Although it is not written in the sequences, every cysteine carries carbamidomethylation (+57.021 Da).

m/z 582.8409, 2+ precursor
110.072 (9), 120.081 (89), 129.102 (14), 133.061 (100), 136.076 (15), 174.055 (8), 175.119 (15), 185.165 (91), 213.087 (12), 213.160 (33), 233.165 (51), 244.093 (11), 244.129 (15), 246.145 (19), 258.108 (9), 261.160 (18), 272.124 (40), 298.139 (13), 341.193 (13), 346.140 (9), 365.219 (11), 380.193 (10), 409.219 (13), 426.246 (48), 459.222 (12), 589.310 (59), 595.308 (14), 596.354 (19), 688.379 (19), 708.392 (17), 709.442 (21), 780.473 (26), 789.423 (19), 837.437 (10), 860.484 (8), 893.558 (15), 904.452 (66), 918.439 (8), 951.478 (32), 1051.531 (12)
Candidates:
1) DGVLAIALAHGK (0.90)
Mods: none
Molecular formula: C52H89N15O15
Calculated mass: 1163.6663 Da
Share of listed intensity explained: 17%
Bonds covered: 5 of 11
Protein: Conserved protein (Rv1598c, O06592)
Residues whose order the peaks leave open: D1-V3, A7-A9, H10-K12
Fragment ions: 341.19 y3, 596.35 y6, 709.44 y7, 780.47 y8, 893.56 y9, 272.12 b3, 129.10 y1-H2O, 244.13 a3, 110.07 imm(H)

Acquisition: The study's record names Homo sapiens and Mycobacterium tuberculosis H37Rv. Sample details: material: exhaled breath condensate; extract: total protein, trypsin digest. Enzyme used for proteolysis: trypsin. Mass spectrometer used: Q Exactive HF-X.